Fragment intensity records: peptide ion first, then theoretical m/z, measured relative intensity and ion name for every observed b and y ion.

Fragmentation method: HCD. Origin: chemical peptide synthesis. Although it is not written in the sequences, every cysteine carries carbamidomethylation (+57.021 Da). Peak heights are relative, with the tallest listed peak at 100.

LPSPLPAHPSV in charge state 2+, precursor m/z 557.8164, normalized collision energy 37
<pre>
(118.0863 2) "y1"
(205.1183 11) "y2"
(211.1441 50) "b2"
(298.1761 16) "b3"
(302.1711 46) "y3"
(304.1635 5) "y6(2+)"
(395.2289 12) "b4"
(409.2320 14) "y8(2+)"
(439.2299 18) "y4"
(501.2744 2) "y10(2+)"
(510.2671 3) "y5"
(607.3198 100) "y6"
(676.4028 3) "b7"
(720.4039 12) "y7"
(813.4617 3) "b8"
(817.4567 38) "y8"
(904.4887 29) "y9"
(1001.5414 5) "y10"
</pre>

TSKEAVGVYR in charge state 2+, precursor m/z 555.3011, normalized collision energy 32
<pre>
(175.1190 10) "y1"
(189.0870 6) "b2"
(317.1819 5) "b3"
(338.1823 5) "y2"
(437.2507 3) "y3"
(446.2245 17) "b4"
(461.2613 38) "y8(2+)"
(494.2722 38) "y4"
(504.7773 16) "y9(2+)"
(517.2617 6) "b5"
(593.3406 33) "y5"
(616.3301 4) "b6"
(664.3777 75) "y6"
(793.4203 100) "y7"
(921.5153 19) "y8"
(1008.5472 3) "y9"
</pre>

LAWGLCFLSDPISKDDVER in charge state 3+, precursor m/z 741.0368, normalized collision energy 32
<pre>
(175.1190 16) "y1"
(185.1284 22) "b2"
(304.1616 4) "y2"
(371.2078 4) "b3"
(381.1931 3) "y6(2+)"
(403.2299 21) "y3"
(424.7090 7) "y7(2+)"
(428.2292 30) "b4"
(481.2511 4) "y8(2+)"
(518.2569 21) "y4"
(529.7775 79) "y9(2+)"
(541.3133 6) "b5"
(587.2910 9) "y10(2+)"
(630.8069 21) "y11(2+)"
(633.2839 19) "y5"
(687.3490 32) "y12(2+)"
(701.3439 4) "b6"
(760.8832 38) "y13(2+)"
(761.3788 43) "y6"
(840.8985 72) "y14(2+)"
(848.4108 56) "y7"
(848.4124 56) "b7"
(897.4406 27) "y15(2+)"
(925.9513 81) "y16(2+)"
(959.4744 3) "b17(2+)"
(961.4949 8) "y8"
(961.4964 8) "b8"
(1018.9910 27) "y17(2+)"
(1054.5095 16) "y18(2+)"
(1058.5476 100) "y9"
(1173.5746 17) "y10"
(1260.6067 44) "y11"
(1260.6082 44) "b11"
(1373.6907 17) "y12"
(1373.6923 17) "b12"
(1520.7592 10) "y13"
(1680.7898 4) "y14"
</pre>

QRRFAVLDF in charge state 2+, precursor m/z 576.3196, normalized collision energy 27
<pre>
(166.0863 11) "y1"
(281.1132 6) "y2"
(285.1670 2) "b2"
(379.7246 3) "b6(2+)"
(436.2667 5) "b7(2+)"
(493.7802 100) "b8(2+)"
(867.4723 2) "y7"
</pre>

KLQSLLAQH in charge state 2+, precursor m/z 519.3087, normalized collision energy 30
<pre>
(156.0768 100) "y1"
(242.1863 11) "b2"
(284.1353 10) "y2"
(342.2262 1) "b6(2+)"
(355.1725 19) "y3"
(370.2449 10) "b3"
(377.7447 2) "b7(2+)"
(398.7192 1) "y7(2+)"
(455.2613 1) "y8(2+)"
(457.2769 3) "b4"
(468.2565 14) "y4"
(570.3610 9) "b5"
(581.3406 7) "y5"
(668.3726 24) "y6"
(683.4450 11) "b6"
(754.4822 13) "b7"
(796.4312 22) "y7"
(882.5407 28) "b8"
(909.5153 19) "y8"
</pre>

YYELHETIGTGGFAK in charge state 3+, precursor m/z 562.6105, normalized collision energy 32
<pre>
(147.1128 16) "y1"
(218.1499 21) "y2"
(290.6581 3) "y6(2+)"
(327.1339 17) "b2"
(353.6634 3) "b5(2+)"
(365.2183 7) "y3"
(375.7109 1) "y8(2+)"
(418.1847 5) "b6(2+)"
(422.2398 10) "y4"
(456.1765 6) "b3"
(468.7085 4) "b7(2+)"
(479.2613 34) "y5"
(525.2505 1) "b8(2+)"
(559.2855 68) "y11(2+)"
(569.2606 1) "b4"
(580.3090 19) "y6"
(615.8275 23) "y12(2+)"
(637.3304 100) "y7"
(661.3066 2) "b12(2+)"
(680.3488 33) "y13(2+)"
(706.3195 5) "b5"
(750.4145 23) "y8"
(761.8804 61) "y14(2+)"
(835.3621 7) "b6"
(851.4622 34) "y9"
(936.4098 15) "b7"
(980.5048 34) "y10"
(1049.4939 1) "b8"
(1106.5153 2) "b9"
(1117.5636 9) "y11"
(1230.6477 2) "y12"
(1321.6060 1) "b12"
</pre>

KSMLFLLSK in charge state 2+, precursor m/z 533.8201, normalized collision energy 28
<pre>
(147.1128 13) "y1"
(216.1343 14) "b2"
(234.1448 30) "y2"
(347.1747 4) "b3"
(347.2289 13) "y3"
(460.2588 3) "b4"
(460.3130 8) "y4"
(607.3813 17) "y5"
(833.4954 16) "b7"
(851.5059 36) "y7"
(920.5274 15) "b8"
(938.5380 100) "y8"
</pre>

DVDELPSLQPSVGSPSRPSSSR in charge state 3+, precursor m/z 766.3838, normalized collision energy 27
<pre>
(175.1190 1) "y1"
(215.1026 3) "b2"
(330.1296 4) "b3"
(437.2305 1) "y8(2+)"
(459.1722 9) "b4"
(509.2572 1) "y10(2+)"
(533.2678 1) "y5"
(572.2562 3) "b5"
(650.8339 8) "y13(2+)"
(714.8631 5) "y14(2+)"
(771.4052 2) "y15(2+)"
(814.9212 3) "y16(2+)"
(863.4476 100) "y17(2+)"
(869.4251 1) "b8"
(919.9896 7) "y18(2+)"
(984.5109 2) "y19(2+)"
(1042.0244 6) "y20(2+)"
</pre>

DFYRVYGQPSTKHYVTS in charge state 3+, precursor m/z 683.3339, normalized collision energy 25
<pre>
(106.0499 11) "y1"
(207.0975 79) "y2"
(263.1026 14) "b2"
(306.1660 4) "y3"
(451.2138 5) "b7(2+)"
(510.2614 69) "y9(2+)"
(515.2430 24) "b8(2+)"
(582.2671 13) "b4"
(602.8015 4) "y11(2+)"
(606.2882 8) "y5"
(607.2855 4) "b10(2+)"
(681.3355 21) "b5"
(790.3862 25) "b13(2+)"
(835.4308 8) "y7"
(844.3988 18) "b6"
(871.9179 56) "b14(2+)"
(893.4496 9) "y15(2+)"
(901.4203 27) "b7"
(921.4521 100) "b15(2+)"
(922.4629 45) "y8"
(971.9760 10) "b16(2+)"
(1019.5156 48) "y9"
(1029.4789 73) "b8"
</pre>

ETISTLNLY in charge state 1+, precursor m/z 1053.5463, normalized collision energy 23
<pre>
(182.0812 1) "y1"
(231.0975 2) "b2"
(295.1652 4) "y2"
(344.1816 8) "b3"
(409.2082 11) "y3"
(431.2137 8) "b4"
(522.2922 16) "y4"
(532.2613 19) "b5"
(623.3399 15) "y5"
(645.3454 34) "b6"
(710.3719 19) "y6"
(759.3883 47) "b7"
(823.4560 7) "y7"
(872.4724 100) "b8"
(924.5037 1) "y8"
</pre>

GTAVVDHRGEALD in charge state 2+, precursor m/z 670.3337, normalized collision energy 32
<pre>
(159.0764 12) "b2"
(230.1135 27) "b3"
(247.1288 5) "y2"
(329.1819 42) "b4"
(418.7223 4) "b8(2+)"
(428.2504 3) "b5"
(456.7121 4) "y8(2+)"
(506.2463 17) "y9(2+)"
(511.7543 30) "b10(2+)"
(547.2729 52) "b11(2+)"
(555.7805 31) "y10(2+)"
(591.2991 30) "y11(2+)"
(603.8149 23) "b12(2+)"
(641.8229 5) "y12(2+)"
(660.3311 16) "y6"
(680.3362 4) "b7"
(797.3900 85) "y7"
(836.4373 4) "b8"
(912.4170 70) "y8"
(1011.4854 100) "y9"
(1022.5014 4) "b10"
(1093.5385 11) "b11"
(1110.5538 23) "y10"
(1181.5909 14) "y11"
</pre>

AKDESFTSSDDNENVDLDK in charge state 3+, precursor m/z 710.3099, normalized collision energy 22
<pre>
(147.1128 19) "y1"
(200.1394 11) "b2"
(262.1397 49) "y2"
(315.1663 6) "b3"
(352.1847 4) "y6(2+)"
(375.2238 21) "y3"
(390.1821 11) "b7(2+)"
(416.7060 6) "y7(2+)"
(433.6982 6) "b8(2+)"
(444.2089 18) "b4"
(473.7274 17) "y8(2+)"
(490.2508 96) "y4"
(531.2409 27) "b5"
(534.7277 20) "b10(2+)"
(588.7544 6) "y10(2+)"
(589.3192 40) "y5"
(592.2411 27) "b11(2+)"
(632.2704 24) "y11(2+)"
(649.2626 20) "b12(2+)"
(675.7864 37) "y12(2+)"
(678.3093 56) "b6"
(703.3621 100) "y6"
(713.7839 38) "b13(2+)"
(726.3102 26) "y13(2+)"
(770.8054 18) "b14(2+)"
(779.3570 50) "b7"
(820.3395 14) "b15(2+)"
(832.4047 48) "y7"
(866.3890 22) "b8"
(877.8530 17) "b16(2+)"
(934.3950 7) "b17(2+)"
(946.4476 31) "y8"
(953.4211 10) "b9"
(1061.4746 28) "y9"
(1068.4480 15) "b10"
(1176.5015 22) "y10"
(1183.4750 14) "b11"
(1263.5336 16) "y11"
(1297.5178 5) "b12"
(1350.5656 7) "y12"
</pre>

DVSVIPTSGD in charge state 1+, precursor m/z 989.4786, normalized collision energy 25
<pre>
(215.1026 1) "b2"
(278.0983 2) "y3"
(302.1347 2) "b3"
(379.1460 1) "y4"
(401.2031 21) "b4"
(476.1987 100) "y5"
(514.2871 13) "b5"
(589.2828 12) "y6"
(611.3399 1) "b6"
(688.3512 1) "y7"
(712.3876 1) "b7"
(775.3832 1) "y8"
(799.4196 2) "b8"
(856.4411 1) "b9"
</pre>

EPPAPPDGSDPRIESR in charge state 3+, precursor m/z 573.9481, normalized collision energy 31
<pre>
(175.1190 2) "y1"
(227.1026 11) "b2"
(262.1510 5) "y2"
(324.1554 1) "b3"
(330.6930 1) "y5(2+)"
(379.2194 100) "y6(2+)"
(391.1936 1) "y3"
(395.1925 1) "b4"
(492.2453 1) "b5"
(504.2776 1) "y4"
(508.7596 4) "y9(2+)"
(566.2731 1) "y10(2+)"
(589.2980 1) "b6"
(614.7994 5) "y11(2+)"
(663.3259 9) "y12(2+)"
(665.3253 1) "b13(2+)"
(698.8444 6) "y13(2+)"
(704.3250 1) "b7"
(747.3708 17) "y14(2+)"
(757.4315 5) "y6"
(963.4054 1) "b10"
(1016.5120 1) "y9"
</pre>